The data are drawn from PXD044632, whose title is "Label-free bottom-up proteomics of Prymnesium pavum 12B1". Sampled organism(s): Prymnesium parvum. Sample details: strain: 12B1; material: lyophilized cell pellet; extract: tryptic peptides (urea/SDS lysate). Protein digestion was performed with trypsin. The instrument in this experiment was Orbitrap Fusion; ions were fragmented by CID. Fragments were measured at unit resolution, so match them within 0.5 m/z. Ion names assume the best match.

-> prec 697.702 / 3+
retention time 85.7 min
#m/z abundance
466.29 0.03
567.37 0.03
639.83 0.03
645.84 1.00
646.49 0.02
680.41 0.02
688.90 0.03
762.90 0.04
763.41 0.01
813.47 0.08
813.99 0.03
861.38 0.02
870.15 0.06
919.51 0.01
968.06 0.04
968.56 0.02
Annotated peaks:
762.90	y(14)²⁺
813.47	y(15)²⁺ +T
870.15	y(16)²⁺ +L
968.06	y(18)²⁺ +PV
645.84	y(18)³⁺
466.29	b(5)
567.37	b(6) +T
Proposed peptide: GVPVLTMPTTGHGEQLLNAR 0.90
Calculated mass: 2090.0943 Da; Bonds covered: 4 of 19; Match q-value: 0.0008; Source protein: Monogalactosyldiacylglycerol synthase (AB1Y20_001739, A0AB34KE45); Residues: 337-356; Order not fixed by the main ion series: G1-V2, P3-V4, M7-R20